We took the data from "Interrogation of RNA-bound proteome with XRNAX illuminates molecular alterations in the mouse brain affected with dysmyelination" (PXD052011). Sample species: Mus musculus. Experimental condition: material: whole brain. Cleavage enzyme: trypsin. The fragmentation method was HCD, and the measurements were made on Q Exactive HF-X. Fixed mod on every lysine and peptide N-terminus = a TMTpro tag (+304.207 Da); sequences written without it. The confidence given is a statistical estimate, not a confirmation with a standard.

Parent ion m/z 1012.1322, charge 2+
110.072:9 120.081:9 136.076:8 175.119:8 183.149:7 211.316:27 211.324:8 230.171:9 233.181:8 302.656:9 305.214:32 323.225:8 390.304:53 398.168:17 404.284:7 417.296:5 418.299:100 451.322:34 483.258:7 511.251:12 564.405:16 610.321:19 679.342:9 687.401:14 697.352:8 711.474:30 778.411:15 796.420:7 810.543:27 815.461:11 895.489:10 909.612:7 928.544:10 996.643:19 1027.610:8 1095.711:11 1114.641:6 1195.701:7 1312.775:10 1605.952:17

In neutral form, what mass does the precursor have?
From (m/z − 1.00728) × 2 we get 2022.250 Da.

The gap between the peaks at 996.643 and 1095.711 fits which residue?
A difference of 99.068 is observed; it matches valine (V), residue mass 99.068.

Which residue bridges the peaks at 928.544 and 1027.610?
Subtraction gives 99.066, which matches the residue mass of valine (V) (99.068).

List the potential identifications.
IPGDQIVSVVFIK
Match probability: 99%

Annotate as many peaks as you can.
120.081 → imm. F
305.214 → whole tag
390.304 → a1
398.168 → int. PGDQ
418.299 → b1
451.322 → y1
511.251 → int. PGDQI
564.405 → y2
610.321 → int. PGDQIV
687.401 → b4
711.474 → y3
810.543 → y4
815.461 → b5
909.612 → y5
928.544 → b6
996.643 → y6
1027.610 → b7
1095.711 → y7
1114.641 → b8
1195.701 → b9-H2O
1312.775 → b10
1605.952 → y12

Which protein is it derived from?
Basement membrane-specific heparan sulfate proteoglycan core protein (Hspg2, Q05793), residues 126 to 138.

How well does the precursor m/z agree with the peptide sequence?
Referenced to the computed m/z of 1012.1260, the error is +6.1 ppm.